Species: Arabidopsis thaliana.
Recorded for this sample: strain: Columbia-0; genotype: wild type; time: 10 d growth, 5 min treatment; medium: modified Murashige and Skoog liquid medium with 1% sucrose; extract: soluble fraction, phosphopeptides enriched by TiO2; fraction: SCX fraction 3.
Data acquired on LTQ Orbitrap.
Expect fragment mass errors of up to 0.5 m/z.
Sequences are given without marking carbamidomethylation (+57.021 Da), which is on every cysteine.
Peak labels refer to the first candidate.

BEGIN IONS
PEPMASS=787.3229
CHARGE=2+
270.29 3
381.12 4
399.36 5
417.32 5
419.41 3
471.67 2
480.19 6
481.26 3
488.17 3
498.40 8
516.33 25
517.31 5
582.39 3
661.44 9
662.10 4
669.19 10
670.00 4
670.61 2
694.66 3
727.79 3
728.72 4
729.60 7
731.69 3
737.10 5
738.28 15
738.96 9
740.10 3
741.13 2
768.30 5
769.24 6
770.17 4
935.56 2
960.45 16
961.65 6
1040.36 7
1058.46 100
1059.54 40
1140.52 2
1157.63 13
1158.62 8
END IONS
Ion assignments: 419.41 -> y4; 582.39 -> y5 +Y; 1058.46 -> y9; 1157.63 -> y10 +V; 694.66 -> y12^2 +TE; 417.32 -> b4; 516.33 -> b5 +V; 960.45 -> y9-H3PO4; 1140.52 -> y10-NH3; 270.29 -> b3-H2O; 399.36 -> b4-H2O; 498.40 -> b5-H2O; 738.28 -> precursor-H3PO4^2; 517.31 -> b5+i; 1059.54 -> y9+i; 1158.62 -> y10+i
Potential peptides: {"N[+0.9840]ATEVPS[+79.9663]PDYSQGK": "firm, 98%"}
PTMs: deamidation on N1 and phosphorylation on S7 | Formula: C63H97N16O29P | Calculated mass: 1572.6345 Da | Neutral mass: 1572.631 Da